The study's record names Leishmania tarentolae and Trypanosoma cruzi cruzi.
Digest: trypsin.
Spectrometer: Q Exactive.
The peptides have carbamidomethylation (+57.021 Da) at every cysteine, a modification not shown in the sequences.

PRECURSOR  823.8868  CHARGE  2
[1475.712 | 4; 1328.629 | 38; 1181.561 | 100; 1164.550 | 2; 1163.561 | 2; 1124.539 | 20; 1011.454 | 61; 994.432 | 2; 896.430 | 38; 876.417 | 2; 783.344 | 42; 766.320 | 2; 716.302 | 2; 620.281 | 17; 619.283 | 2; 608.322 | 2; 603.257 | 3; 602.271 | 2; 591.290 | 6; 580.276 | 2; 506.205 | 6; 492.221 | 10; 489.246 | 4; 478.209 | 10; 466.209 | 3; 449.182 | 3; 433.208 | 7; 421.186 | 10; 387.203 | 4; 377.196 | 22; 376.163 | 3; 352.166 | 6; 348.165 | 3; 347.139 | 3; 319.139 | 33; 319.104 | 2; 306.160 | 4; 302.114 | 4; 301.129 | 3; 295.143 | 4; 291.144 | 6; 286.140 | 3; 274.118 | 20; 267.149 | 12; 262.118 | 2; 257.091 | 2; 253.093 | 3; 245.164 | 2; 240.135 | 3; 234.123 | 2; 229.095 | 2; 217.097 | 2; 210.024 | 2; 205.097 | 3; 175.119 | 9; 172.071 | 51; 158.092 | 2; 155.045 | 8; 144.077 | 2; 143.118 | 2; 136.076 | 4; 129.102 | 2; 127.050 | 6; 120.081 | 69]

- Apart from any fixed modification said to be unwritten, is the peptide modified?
  No modification to report.

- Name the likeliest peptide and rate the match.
  GNFFGLDLYQDAMR (confidence 99%)

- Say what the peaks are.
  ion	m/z
imm F	120.081
imm Y	136.076
a2	144.077
b2-NH3	155.045
y1-NH3	158.092
b2	172.071
y1	175.119
internal-FG	205.097
internal-NF-CO	234.123
internal-NF	262.118
internal-FF-CO	267.149
internal-GLD	286.140
a3	291.144
internal-FF	295.143
b3-H2O	301.129
b3-NH3	302.114
y2	306.160
b3	319.139
internal-FFG	352.166
y3	377.196
internal-FGLD	433.208
b4-NH3	449.182
b4	466.209
y4	492.221
b5-NH3	506.205
y10(2+)	591.290
y5-H2O	602.271
y5-NH3	603.257
b6-NH3	619.283
y5	620.281
y6-NH3	766.320
y6	783.344
y7	896.430
y8-NH3	994.432
y8	1011.454
y9	1124.539
y10	1181.561
y11	1328.629